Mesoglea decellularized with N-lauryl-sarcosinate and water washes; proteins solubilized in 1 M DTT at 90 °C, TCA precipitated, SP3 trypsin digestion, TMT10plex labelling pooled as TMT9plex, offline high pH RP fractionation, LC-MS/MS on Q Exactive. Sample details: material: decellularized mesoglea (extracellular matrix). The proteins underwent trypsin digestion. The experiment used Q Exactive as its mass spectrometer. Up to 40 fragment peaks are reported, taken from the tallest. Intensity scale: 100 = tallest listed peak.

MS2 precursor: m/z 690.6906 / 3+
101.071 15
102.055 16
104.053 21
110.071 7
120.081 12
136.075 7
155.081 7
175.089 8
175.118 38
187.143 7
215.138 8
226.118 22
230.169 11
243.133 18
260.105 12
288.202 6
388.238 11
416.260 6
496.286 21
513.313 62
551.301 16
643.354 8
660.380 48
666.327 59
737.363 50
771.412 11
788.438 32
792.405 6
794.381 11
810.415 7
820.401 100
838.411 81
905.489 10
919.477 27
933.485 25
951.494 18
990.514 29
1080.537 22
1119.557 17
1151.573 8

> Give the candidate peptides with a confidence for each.
(tmt)-SAYDATLEAMQFPQIR
Estimated probability: 0.99

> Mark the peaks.
Imm-Q	101.07
Imm-E	102.06
Imm-M	104.05
Imm-F	120.08
Imm-Y	136.08
y1	175.12
int(TL-CO)	187.14
int(TL)	215.14
int(PQ)	226.12
intact tag	230.17
int(LE)	243.13
int(MQ)	260.11
y2	288.20
b2	388.24
y3	416.26
y4-NH3	496.29
y4	513.31
b3	551.30
y5-NH3	643.35
y5	660.38
b4	666.33
b5	737.36
y6-NH3	771.41
y6	788.44
a6	810.42
b6-H2O	820.40
b6	838.41
y7	919.48
b7-H2O	933.49
b7	951.49
y8	990.51
b8	1080.54
y9	1119.56
b9	1151.57

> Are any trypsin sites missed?
No missed cleavages.

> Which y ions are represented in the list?
y1, y2, y3, y4, y5, y6, y7, y8 and y9.

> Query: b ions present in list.
b2, b3, b4, b5, b6, b7, b8 and b9.